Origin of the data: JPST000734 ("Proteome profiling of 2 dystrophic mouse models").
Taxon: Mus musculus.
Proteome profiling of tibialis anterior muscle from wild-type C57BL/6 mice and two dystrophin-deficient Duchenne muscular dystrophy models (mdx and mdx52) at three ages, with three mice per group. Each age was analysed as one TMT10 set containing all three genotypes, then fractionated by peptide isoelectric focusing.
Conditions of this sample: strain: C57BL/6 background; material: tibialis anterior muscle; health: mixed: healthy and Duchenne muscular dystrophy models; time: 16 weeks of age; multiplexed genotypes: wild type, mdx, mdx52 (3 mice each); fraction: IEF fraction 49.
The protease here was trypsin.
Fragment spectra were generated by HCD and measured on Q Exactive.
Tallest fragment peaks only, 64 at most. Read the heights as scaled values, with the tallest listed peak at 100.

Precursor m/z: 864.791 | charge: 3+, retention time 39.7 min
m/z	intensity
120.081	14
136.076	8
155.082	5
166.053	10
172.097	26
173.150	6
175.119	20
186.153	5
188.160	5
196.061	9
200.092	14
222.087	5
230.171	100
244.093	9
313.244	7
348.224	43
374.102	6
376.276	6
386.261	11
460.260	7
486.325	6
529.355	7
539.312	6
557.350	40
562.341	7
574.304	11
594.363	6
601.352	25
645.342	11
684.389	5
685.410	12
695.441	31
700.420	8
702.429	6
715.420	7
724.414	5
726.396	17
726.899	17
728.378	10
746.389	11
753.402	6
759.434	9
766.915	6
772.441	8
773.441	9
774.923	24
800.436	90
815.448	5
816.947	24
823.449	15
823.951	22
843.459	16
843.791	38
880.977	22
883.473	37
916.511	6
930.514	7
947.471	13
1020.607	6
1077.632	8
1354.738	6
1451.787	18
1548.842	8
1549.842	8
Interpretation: (+229.16)-VK(+100.02)QDM(+15.99)PPPGGYGPIDYK(+229.16)R
Estimated probability: 90%
Modified residues: a TMT 6/10/11-plex tag on the N-terminus, succinylation on K2, oxidation on M5 and a TMT 6/10/11-plex tag on K17
Molecular formula: C111[13C]8H184N26[15N]2O34S
Calculated mass: 2591.3460 Da
Explained intensity: 64%
Backbone bonds with an ion: 11 of 17
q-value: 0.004
Protein match: NADH dehydrogenase [ubiquinone] 1 alpha subcomplex subunit 13 (Ndufa13, Q9ERS2)
Protein positions: 6-23
Neutral mass: 2591.351 Da
Matched peaks: y1 +R 175.119; y3 +YK(+229.16) 695.441; y3 2+ 348.224; y6 +PID 1020.607; y7 +G 1077.632; y7 2+ 539.312; y10 +GGY 1354.738; y11 +P 1451.787; y11 2+ 726.396; y12 +P 1548.842; y12 2+ 774.923; y13 2+ +P 823.449; b2 +(+229.16)-VK(+100.02) 557.350; b3 +Q 685.410; b4 +D 800.436; b5 +M(+15.99) 947.471; b5-CH4SO 883.473; a2 529.355; a4 772.441; precursor-CH4SO 3+ 843.459; immonium Y 136.076; whole tag 230.171; y11 2+ isotope 726.899; y13 2+ isotope 823.951; precursor-CH4SO 3+ isotope 843.791; y12 isotope 1549.842